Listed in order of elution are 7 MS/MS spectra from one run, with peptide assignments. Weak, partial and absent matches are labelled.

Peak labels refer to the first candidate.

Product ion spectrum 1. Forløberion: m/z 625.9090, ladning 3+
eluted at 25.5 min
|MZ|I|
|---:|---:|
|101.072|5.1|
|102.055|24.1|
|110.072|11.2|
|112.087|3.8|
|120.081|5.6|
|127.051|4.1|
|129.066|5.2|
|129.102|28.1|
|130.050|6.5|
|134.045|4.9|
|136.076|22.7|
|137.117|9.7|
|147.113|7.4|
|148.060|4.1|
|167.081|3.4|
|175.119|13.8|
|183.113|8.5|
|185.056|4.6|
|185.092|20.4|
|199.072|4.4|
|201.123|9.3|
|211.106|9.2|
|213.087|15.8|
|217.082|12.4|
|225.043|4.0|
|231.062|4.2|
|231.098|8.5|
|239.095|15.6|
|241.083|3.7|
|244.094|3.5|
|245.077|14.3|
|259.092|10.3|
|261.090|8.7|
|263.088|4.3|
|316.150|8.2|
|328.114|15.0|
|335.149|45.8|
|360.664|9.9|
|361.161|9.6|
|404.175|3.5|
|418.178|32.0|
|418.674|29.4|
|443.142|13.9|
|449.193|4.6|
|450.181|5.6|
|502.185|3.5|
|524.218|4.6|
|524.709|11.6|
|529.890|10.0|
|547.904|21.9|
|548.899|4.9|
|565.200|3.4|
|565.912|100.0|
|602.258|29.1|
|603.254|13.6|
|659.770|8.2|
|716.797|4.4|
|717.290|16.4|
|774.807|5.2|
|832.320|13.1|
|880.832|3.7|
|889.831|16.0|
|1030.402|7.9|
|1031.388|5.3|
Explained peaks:
  175.12 y1
  335.15 y2
  449.19 y3
  360.66 y5 2+
  418.18 y6 2+
  524.22 y8 2+
  602.26 y10 2+
  659.77 y11 2+
  717.29 y12 2+
  774.81 y13 2+
  832.32 y14 2+
  889.83 y15 2+
  213.09 b2
  328.11 b3
  443.14 b4
  1030.40 y8-NH3
  880.83 y15-H2O 2+
  185.09 a2
  112.09 imm R-NH3
Candidate: PDDDN[Deamidated]DGVPDDRDNC[Carbamidomethyl]R (prob. 0.90); PDDDNDGVPDDRDN[Deamidated]C[Carbamidomethyl]R (prob. 0.10)
Mass error: +4.2 ppm; From protein: Thrombospondin-2 (THBS2, P35442)

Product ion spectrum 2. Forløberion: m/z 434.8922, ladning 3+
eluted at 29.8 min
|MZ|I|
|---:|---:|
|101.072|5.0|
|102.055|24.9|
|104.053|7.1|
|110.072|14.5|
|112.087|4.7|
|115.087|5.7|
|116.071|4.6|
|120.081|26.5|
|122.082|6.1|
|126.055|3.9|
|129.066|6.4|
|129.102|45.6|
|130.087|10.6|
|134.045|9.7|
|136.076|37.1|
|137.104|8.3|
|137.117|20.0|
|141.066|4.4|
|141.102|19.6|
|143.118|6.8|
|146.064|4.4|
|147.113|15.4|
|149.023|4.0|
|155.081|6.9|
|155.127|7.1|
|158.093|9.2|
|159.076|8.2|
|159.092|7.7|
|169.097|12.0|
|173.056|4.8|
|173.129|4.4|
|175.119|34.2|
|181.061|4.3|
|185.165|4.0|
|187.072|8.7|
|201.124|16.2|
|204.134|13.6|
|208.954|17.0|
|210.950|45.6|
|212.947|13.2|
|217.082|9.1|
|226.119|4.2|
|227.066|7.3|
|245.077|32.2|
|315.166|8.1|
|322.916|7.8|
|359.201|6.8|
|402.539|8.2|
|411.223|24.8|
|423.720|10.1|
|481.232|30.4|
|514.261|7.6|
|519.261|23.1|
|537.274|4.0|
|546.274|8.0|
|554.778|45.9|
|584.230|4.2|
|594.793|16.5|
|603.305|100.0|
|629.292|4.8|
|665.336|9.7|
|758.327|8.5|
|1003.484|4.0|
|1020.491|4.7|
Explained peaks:
  175.12 y1
  537.27 y5
  665.34 y6
  411.22 y7 2+
  519.26 y9 2+
  554.78 y10 2+
  603.31 y11 2+
  402.54 y11 3+
  158.09 y1-NH3
  1020.49 y9-NH3
  594.79 y11-NH3 2+
  101.07 imm Q
  112.09 imm R-NH3
  120.08 imm F
Candidate: PPATDRQFSGAR (prob. 0.99)
Mass error: +5.5 ppm; From protein: Y-box-binding protein 3 (YBX3, P16989)

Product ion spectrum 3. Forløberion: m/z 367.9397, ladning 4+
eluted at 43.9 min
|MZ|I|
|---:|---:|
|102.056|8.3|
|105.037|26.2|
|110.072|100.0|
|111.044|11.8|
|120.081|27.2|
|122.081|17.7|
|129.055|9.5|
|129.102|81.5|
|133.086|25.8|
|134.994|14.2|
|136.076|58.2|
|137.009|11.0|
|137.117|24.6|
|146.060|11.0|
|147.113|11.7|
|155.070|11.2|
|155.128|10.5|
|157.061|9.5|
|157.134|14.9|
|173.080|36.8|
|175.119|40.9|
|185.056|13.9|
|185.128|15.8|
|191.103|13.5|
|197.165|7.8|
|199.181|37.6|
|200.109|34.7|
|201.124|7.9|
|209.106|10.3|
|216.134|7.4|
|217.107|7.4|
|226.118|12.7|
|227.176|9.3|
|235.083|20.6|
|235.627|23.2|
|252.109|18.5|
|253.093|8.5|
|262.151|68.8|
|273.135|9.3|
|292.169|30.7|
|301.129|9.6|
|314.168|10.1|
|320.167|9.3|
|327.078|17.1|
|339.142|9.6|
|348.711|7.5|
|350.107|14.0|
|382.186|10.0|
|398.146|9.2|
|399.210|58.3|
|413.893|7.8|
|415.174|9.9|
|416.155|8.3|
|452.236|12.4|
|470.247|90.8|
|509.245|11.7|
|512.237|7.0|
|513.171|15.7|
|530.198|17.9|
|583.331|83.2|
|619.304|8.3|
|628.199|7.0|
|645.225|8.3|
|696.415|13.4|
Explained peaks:
  175.12 y1
  262.15 y2
  399.21 y3
  200.11 y3 2+
  470.25 y4
  235.63 y4 2+
  583.33 y5
  292.17 y5 2+
  696.42 y6
  348.71 y6 2+
  413.89 y10 3+
  452.24 y11 3+
  530.20 b4
  645.23 b5
  382.19 y3-NH3
  191.10 y3-H2O 2+
  350.11 b3-NH3
  513.17 b4-NH3
  628.20 b5-NH3
  339.14 a3
  157.13 internal LA-CO
  185.13 internal LA
  199.18 internal IL-CO
  227.18 internal IL
  253.09 internal N[Deamidated]H
  273.14 internal HY-CO
  301.13 internal HY
  416.16 internal N[Deamidated]HY
  110.07 imm H
  136.08 imm Y
Candidate: NN[Deamidated]HYDKILAHSR (prob. 0.55); N[Deamidated]NHYDKILAHSR (prob. 0.45)
From protein: Periostin (POSTN, Q15063)

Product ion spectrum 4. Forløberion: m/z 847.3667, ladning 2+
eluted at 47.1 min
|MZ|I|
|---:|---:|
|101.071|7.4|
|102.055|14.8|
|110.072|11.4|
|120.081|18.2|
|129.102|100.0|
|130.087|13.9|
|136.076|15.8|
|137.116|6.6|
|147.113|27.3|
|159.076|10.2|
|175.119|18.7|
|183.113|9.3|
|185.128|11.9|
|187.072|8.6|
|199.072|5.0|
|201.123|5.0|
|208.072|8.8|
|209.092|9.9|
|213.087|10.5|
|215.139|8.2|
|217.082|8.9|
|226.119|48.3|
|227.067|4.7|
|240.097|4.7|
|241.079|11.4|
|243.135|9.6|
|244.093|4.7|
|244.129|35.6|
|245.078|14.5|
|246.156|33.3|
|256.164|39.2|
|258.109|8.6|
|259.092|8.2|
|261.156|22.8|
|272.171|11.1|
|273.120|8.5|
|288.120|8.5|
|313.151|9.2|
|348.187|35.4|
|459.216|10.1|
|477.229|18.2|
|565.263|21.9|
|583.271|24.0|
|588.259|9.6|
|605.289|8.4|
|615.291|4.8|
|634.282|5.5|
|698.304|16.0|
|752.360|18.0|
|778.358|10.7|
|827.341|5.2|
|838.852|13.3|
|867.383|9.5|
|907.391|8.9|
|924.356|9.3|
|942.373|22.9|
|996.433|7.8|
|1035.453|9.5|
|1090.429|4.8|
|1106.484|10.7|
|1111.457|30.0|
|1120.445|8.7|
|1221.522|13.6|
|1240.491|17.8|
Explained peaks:
  147.11 y1
  261.16 y2
  348.19 y3
  477.23 y4
  605.29 y5
  752.36 y6
  867.38 y7
  996.43 y8
  1111.46 y9
  1240.49 y10
  583.27 b5
  698.30 b6
  827.34 b7
  942.37 b8
  129.10 y1-H2O
  130.09 y1-NH3
  244.13 y2-NH3
  459.22 y4-H2O
  588.26 y5-NH3
  565.26 b5-H2O
  924.36 b8-H2O
  183.11 a2
  838.85 prec-NH3 2+
  199.07 internal ES-H2O
  217.08 internal ES
  227.07 internal ED-H2O
  240.10 internal QE-H2O
  245.08 internal ED
  258.11 internal QE
  101.07 imm Q
  102.06 imm E
  120.08 imm F
Candidate: [Gln->pyro-Glu]-QVDKEDEDFQESNK (prob. 0.99)
Mass error: +4.3 ppm; From protein: Ceruloplasmin (CP, P00450)

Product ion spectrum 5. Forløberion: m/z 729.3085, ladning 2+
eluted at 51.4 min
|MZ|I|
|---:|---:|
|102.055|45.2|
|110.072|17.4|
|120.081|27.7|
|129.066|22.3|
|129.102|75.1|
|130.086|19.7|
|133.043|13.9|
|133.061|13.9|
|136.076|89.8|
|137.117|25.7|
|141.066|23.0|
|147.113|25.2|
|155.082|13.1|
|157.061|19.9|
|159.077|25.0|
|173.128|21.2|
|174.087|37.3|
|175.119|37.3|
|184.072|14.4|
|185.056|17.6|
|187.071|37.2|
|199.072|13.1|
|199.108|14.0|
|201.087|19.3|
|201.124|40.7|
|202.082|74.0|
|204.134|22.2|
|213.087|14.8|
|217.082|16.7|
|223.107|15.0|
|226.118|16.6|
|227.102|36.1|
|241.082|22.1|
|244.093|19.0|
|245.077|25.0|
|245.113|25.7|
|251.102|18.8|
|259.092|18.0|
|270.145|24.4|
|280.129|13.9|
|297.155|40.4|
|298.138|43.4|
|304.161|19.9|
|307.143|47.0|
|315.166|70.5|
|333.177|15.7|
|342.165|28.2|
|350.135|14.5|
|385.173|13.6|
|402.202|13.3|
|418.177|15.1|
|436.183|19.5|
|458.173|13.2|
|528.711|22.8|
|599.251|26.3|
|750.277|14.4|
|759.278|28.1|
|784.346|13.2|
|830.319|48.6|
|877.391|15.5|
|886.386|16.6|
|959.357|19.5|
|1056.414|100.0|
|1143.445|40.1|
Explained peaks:
  147.11 y1
  307.14 y2
  436.18 y3
  599.25 y4
  759.28 y5
  830.32 y6
  959.36 y7
  1056.41 y8
  528.71 y8 2+
  1143.45 y9
  202.08 b2
  315.17 b3
  402.20 b4
  129.10 y1-H2O
  130.09 y1-NH3
  418.18 y3-H2O
  184.07 b2-H2O
  185.06 b2-NH3
  297.16 b3-H2O
  298.14 b3-NH3
  385.17 b4-NH3
  174.09 a2
  173.13 internal SL-CO
  199.11 internal PE-CO
  201.09 internal EA
  201.12 internal SL
  227.10 internal PE
  458.17 internal PEAC[Carbamidomethyl]
  750.28 internal PEAC[Carbamidomethyl]YE
  102.06 imm E
  133.04 imm C(cam)
  136.08 imm Y
Candidate: NSLSPEAC[Carbamidomethyl]YEC[Carbamidomethyl]K (prob. 0.99)
Mass error: +4.2 ppm; From protein: Fibrillin-1 (FBN1, P35555)

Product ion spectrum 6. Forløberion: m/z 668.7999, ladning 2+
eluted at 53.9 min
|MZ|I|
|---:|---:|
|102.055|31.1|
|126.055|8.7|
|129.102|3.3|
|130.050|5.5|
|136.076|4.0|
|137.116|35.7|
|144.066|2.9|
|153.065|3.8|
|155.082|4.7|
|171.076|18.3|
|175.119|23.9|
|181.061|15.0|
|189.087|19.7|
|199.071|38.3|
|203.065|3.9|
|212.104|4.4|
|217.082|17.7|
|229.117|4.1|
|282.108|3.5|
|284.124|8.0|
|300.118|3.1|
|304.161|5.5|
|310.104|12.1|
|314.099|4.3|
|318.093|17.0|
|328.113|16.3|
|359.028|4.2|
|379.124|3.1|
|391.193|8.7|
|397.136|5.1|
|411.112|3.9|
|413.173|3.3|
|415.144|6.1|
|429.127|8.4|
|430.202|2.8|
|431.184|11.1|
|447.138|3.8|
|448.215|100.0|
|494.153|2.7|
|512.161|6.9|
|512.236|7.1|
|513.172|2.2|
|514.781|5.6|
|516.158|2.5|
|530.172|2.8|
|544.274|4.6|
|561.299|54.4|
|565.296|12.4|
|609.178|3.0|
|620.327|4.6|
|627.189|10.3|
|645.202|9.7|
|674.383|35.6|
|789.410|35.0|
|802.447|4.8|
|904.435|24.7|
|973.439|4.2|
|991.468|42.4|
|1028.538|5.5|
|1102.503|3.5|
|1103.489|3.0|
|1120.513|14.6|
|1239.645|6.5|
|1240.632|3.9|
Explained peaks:
  175.12 y1
  304.16 y2
  391.19 y3
  448.22 y4
  561.30 y5
  674.38 y6
  789.41 y7
  904.44 y8
  991.47 y9
  1120.51 y10
  217.08 b2
  430.20 y4-H2O
  431.18 y4-NH3
  544.27 y5-NH3
  1102.50 y10-H2O
  1103.49 y10-NH3
  199.07 b2-H2O
  328.11 b3-H2O
  415.14 b4-H2O
  530.17 b5-H2O
  645.20 b6-H2O
  102.06 a1
  189.09 a2
  203.07 internal SD
  229.12 internal DL
  318.09 internal SDD
  447.14 internal ESDD
Candidate: ESESDDLIGSER (prob. 0.99)
Mass error: +4.7 ppm; From protein: Collagen alpha-1(XII) chain (COL12A1, Q99715)

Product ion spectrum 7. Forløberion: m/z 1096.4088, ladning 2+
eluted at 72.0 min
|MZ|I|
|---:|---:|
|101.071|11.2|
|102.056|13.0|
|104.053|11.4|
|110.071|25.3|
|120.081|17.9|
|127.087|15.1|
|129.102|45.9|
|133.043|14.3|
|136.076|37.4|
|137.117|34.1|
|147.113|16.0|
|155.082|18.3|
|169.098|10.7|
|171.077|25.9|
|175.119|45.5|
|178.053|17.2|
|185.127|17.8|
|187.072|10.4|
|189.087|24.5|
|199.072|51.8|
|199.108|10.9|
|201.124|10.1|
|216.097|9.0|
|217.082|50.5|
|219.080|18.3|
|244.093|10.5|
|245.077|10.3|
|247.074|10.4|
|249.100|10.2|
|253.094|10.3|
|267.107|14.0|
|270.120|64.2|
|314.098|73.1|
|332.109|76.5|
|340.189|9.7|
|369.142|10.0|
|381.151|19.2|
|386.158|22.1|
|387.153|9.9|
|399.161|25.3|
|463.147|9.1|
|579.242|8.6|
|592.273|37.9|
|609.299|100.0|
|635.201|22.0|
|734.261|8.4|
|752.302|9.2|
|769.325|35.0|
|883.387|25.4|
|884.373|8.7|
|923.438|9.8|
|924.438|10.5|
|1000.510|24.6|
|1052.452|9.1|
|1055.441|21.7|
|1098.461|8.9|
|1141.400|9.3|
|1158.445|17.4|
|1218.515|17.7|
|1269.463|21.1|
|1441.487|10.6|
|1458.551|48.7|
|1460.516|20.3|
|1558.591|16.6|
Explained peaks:
  270.12 y2
  399.16 y3
  609.30 y5
  769.33 y6
  883.39 y7
  1158.45 y9
  1458.55 y12
  217.08 b2
  332.11 b3
  463.15 b4
  635.20 b6
  734.26 b7
  253.09 y2-NH3
  381.15 y3-H2O
  592.27 y5-NH3
  752.30 y6-NH3
  1141.40 y9-NH3
  1269.46 y10-NH3
  1441.49 y12-NH3
  199.07 b2-H2O
  314.10 b3-H2O
  189.09 a2
  216.10 internal DQ-CO
  219.08 internal DM-CO
  244.09 internal DQ
  247.07 internal DM
  249.10 internal EH-H2O
  267.11 internal EH
  340.19 internal PLE
  101.07 imm Q
  102.06 imm E
  104.05 imm M
  110.07 imm H
  133.04 imm C(cam)
Candidate: DTDMDGVGDQC[Carbamidomethyl]DNC[Carbamidomethyl]PLEHN (prob. 0.99)
Mass error: +6.5 ppm; From protein: Thrombospondin-1 (THBS1, P07996)

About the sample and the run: Source organism: Homo sapiens. Sample details: material: breast tumour tissue (FFPE) spiked with super-SILAC mix. Note that fragmentation was by HCD.